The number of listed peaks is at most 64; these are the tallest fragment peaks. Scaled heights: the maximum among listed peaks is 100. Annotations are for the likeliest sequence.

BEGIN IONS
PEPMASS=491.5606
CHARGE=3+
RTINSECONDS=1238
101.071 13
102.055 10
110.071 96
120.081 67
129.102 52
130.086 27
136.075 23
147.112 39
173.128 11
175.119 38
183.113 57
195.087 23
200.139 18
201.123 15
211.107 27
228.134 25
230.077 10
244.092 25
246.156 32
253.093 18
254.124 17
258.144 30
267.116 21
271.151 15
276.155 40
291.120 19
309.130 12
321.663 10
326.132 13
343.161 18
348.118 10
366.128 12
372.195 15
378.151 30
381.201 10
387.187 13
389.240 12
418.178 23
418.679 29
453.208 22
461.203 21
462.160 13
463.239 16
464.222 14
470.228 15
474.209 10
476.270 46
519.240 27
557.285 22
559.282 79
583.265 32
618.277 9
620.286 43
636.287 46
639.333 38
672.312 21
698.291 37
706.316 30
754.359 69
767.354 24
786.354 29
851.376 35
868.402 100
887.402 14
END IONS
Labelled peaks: y(1) (147.112); y(2) (276.155); y(4) (519.240); y(5) (620.286); y(6) (767.354); b(5) (559.282); b(6) (706.316); y(1)-H2O (129.102); y(1)-NH3 (130.086); y(2)-H2O (258.144); y(3)-NH3 (387.187); b(7)-NH3(2+) (418.679); parent-CH4SO(3+) (470.228); immonium Q (101.071); immonium E (102.055); immonium F (120.081)
Suggested sequence: SRVTDM[Oxidation]FTDQEK
Assignment confidence: confident
Mods: oxidation on M6 | Molecular formula: C60H97N17O24S | Mass error: -0.9 ppm | Share of listed intensity explained: 30% | Backbone bonds with an ion: 6 of 11 | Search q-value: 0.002 | Neutral mass: 1471.660 Da | Stretches of unproven order: S1-D5, D9-Q10

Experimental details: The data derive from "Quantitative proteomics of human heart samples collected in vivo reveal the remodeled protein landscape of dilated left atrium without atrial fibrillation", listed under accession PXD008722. The origin of the sample is Homo sapiens. Proteins were digested with trypsin. Instrument: Q Exactive (fragmentation by HCD).